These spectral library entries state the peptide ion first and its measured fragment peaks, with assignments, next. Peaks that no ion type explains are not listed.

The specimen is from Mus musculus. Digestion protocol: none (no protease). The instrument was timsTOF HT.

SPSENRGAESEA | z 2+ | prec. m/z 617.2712
-----
288.115	0.191 y_3-H2O
391.682	0.276 b_8-NH3^2+
417.159	0.237 y_4-H2O
456.205	0.304 b_9-NH3^2+
464.707	0.498 b_9^2+
563.743	0.632 b_11-H2O^2+
564.236	0.311 b_11-NH3^2+
564.735	0.375 b_11-NH3^2+ isotope
572.749	1.000 b_11^2+
573.765	0.237 y_11^2+
608.267	0.759 parent-H2O^2+
608.759	0.424 parent-NH3^2+
719.338	0.286 y_7
833.383	0.212 y_8
928.411	0.389 b_9
1049.446	0.664 y_10
-----
Confidence: 0.99

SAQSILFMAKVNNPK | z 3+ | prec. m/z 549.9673
-----
216.097	0.095 QS internal
227.175	0.109 IL internal
244.165	0.566 y_2
261.160	0.137 LF internal
269.121	0.094 b_3-H2O
287.132	0.092 b_3
314.209	0.259 SIL internal
350.212	0.089 y_6^2+
356.157	0.206 b_4-H2O
358.202	0.103 y_3
451.252	0.142 y_8^2+
472.254	0.371 y_4
478.250	0.095 FMAK internal
524.784	1.000 y_9^2+
544.294	0.118 parent-NH3^3+
554.295	0.103 y_5-NH3
571.323	0.681 y_5
581.322	0.143 y_10^2+
681.388	0.183 y_12^2+
736.422	0.110 y_13-H2O^2+
736.897	0.158 y_13-NH3^2+
745.414	0.113 y_13^2+
770.458	0.495 y_7
884.475	0.094 y_8-NH3
901.499	0.176 y_8
1048.555	0.145 y_9
-----
Confidence: 0.99

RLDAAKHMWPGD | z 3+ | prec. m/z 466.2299
-----
288.116	0.544 y_3
385.219	0.194 b_3
387.722	0.556 b_7-H2O^2+
396.728	0.188 b_7^2+
462.248	0.581 b_8^2+
527.298	0.229 b_5
555.289	1.000 b_9^2+
655.389	0.302 b_6
-----
Confidence: 0.98